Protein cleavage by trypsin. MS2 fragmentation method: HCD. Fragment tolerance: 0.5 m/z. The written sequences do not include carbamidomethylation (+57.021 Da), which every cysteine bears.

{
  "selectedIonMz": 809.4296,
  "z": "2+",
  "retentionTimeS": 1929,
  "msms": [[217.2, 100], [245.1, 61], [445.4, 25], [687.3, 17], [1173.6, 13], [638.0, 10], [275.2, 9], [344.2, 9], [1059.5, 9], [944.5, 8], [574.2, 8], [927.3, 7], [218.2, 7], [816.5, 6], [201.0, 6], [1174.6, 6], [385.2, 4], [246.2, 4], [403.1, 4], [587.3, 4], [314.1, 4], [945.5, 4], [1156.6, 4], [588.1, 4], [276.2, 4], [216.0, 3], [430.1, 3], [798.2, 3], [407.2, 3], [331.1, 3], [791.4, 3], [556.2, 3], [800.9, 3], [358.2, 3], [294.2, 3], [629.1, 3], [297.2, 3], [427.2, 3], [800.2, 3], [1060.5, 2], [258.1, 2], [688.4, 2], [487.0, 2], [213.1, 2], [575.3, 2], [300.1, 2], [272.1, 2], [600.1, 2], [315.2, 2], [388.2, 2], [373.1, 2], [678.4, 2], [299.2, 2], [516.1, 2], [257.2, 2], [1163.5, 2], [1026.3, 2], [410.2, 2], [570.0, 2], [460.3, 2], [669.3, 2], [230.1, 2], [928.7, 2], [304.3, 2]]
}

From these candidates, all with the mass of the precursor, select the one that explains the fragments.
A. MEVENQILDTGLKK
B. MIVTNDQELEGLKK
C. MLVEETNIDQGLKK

Answer: B, MIVTNDQELEGLKK. The counts of b and y ions that match are 4 for A, 13 for B and 9 for C.

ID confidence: firm
Fragment annotation:
275.2	y2
388.2	y3
574.2	y5
816.5	y7
944.5	y8
1059.5	y9
638.0	y11++
245.1	b2
344.2	b3
257.2	y2-H2O
258.1	y2-NH3
556.2	y5-H2O
217.2	a2
445.4	y4 or b4
687.3	y6 or y12++
1173.6	y10 or b10
575.3	y5 isotope
945.5	y8 isotope
1060.5	y9 isotope